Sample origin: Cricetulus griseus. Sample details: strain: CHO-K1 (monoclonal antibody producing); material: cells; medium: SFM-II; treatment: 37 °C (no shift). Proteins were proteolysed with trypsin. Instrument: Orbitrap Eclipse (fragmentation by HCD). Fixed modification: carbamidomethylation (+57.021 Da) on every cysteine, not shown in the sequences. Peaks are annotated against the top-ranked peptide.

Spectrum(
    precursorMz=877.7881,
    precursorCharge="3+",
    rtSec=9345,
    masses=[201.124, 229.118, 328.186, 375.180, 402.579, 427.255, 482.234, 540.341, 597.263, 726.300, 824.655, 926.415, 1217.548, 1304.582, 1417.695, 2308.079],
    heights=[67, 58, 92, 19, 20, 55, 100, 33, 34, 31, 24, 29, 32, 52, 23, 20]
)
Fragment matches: y4+ = 482.234, y5+ +D = 597.263, y6+ +E = 726.300, y8+ +SL = 926.415, y11+ +SGF = 1217.548, y12+ +S = 1304.582, b2+ +DL = 229.118, b3+ +V = 328.186, b4+ +V = 427.255, b5+ +L = 540.341, a2+ = 201.124
Best hit: DLVVLLFETALLSSGFSLEDPQTH [90%]
Error: -2.1 ppm | Intensity explained: 85% | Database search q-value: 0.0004